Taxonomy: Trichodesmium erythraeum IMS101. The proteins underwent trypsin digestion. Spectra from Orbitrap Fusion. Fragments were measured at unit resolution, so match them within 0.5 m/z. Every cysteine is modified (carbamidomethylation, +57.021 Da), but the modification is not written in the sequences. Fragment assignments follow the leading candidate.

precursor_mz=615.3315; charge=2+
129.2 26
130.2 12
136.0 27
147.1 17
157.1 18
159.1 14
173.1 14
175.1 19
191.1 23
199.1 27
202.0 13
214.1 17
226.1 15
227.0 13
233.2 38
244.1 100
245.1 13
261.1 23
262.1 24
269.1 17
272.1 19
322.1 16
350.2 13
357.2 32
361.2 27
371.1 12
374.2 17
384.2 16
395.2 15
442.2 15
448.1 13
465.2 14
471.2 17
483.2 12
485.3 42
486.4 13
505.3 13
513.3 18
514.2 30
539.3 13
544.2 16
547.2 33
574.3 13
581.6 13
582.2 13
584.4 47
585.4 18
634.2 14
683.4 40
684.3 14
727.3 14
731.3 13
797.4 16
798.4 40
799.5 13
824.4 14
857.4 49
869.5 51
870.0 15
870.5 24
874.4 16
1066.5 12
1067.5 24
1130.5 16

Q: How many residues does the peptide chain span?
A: Its length is 13 residues.

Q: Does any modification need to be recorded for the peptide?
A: Yes, the following: oxidation on M4.

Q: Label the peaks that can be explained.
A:
147.1	y1
244.1	y2
357.2	y3
485.3	y5
584.4	y6
683.4	y7
798.4	y8
869.5	y9
1130.5	y12
157.1	b2
214.1	b3
361.2	b4
547.2	b6
226.1	y2-18
727.3	b8-18
129.2	a2 or y1-18
486.4	y5 M+1
585.4	y6 M+1
684.3	y7 M+1
799.5	y8 M+1

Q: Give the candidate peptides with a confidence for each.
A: VGGM(ox)ADVVGALPK
Confidence: almost certain, 99%
Also possible: none close